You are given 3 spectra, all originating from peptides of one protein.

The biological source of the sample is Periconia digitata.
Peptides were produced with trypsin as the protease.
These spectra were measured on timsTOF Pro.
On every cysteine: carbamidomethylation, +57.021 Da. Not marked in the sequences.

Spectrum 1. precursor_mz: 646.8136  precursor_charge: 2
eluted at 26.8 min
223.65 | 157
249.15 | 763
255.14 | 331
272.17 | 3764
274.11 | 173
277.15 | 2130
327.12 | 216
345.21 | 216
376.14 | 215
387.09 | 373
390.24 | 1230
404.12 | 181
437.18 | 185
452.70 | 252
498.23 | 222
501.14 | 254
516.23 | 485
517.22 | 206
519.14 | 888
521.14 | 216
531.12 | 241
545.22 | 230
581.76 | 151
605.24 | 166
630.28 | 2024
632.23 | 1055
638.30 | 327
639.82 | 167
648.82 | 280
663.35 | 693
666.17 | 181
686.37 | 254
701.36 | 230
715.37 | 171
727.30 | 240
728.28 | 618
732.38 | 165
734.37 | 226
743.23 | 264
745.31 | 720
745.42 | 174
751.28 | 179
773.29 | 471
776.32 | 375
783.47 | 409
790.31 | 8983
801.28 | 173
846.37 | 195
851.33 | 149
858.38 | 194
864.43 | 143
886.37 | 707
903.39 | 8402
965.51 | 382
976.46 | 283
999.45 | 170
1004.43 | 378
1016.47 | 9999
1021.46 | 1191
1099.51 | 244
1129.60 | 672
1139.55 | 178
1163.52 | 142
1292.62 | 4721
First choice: YLLLCNEDPR (near certain)
Identified fragments:
mz,ion
272.17,y2
277.15,b2
390.24,b3
404.12,CNE internal
498.23,y4-H2O
630.28,y5
638.30,precursor-NH3(2+)
663.35,b5
790.31,y6
886.37,y7-NH3
903.39,y7
999.45,y8-NH3
1004.43,b8-NH3
1016.47,y8
1021.46,b8
1292.62,precursor

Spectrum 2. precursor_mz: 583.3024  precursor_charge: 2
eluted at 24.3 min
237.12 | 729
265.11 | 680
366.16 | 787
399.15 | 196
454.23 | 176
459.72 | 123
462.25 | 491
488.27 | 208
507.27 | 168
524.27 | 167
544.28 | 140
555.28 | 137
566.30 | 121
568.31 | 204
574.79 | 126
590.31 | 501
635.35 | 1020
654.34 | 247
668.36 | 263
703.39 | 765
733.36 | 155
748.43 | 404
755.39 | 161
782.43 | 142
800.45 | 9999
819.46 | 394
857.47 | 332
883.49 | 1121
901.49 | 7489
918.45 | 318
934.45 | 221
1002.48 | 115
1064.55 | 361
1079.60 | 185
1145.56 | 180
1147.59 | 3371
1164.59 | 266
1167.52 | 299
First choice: TYTPLQDLSK (near certain)
Identified fragments:
mz,ion
237.12,a2
265.11,b2
366.16,b3
454.23,PLQD internal
462.25,y4
524.27,y9-NH3(2+)
574.79,precursor-NH3(2+)
590.31,y5
703.39,y6
782.43,y7-H2O
800.45,y7
901.49,y8
1002.48,b9-NH3
1064.55,y9
Further peaks fit a co-eluting peptide: ESEAIFGGINK (2+, m/z 582.79): y5 488.27, y6 635.35, y7 748.43, y8 819.46

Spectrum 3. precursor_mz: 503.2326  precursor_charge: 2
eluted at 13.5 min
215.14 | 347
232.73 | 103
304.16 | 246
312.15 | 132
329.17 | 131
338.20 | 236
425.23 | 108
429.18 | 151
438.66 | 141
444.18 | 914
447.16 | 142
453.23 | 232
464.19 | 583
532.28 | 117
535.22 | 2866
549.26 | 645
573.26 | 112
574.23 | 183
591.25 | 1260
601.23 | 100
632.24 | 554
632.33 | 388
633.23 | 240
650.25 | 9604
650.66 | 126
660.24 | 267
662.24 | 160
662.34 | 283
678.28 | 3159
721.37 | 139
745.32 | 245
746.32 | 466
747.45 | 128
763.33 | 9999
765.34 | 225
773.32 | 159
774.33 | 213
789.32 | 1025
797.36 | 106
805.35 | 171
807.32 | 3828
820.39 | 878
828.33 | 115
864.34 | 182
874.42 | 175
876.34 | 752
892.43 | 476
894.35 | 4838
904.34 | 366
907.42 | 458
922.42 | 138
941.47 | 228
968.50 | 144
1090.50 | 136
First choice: EIIDACER (near certain)
Identified fragments:
mz,ion
215.14,a2
304.16,y2
338.20,b3-H2O
447.16,y3-NH3
453.23,b4-H2O
464.19,y3
535.22,y4
632.24,y5-H2O
650.25,y5
745.32,y6-H2O
763.33,y6

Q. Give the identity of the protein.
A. 2-oxoglutarate dehydrogenase, mitochondrial (PDIGIT_LOCUS3698, A0A9W4U744).

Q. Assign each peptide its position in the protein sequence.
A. EIIDACER (230-237), TYTPLQDLSK (723-732), YLLLCNEDPR (822-831).

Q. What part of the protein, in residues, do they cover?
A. Sequence coverage: 28/1053 residues, 3%.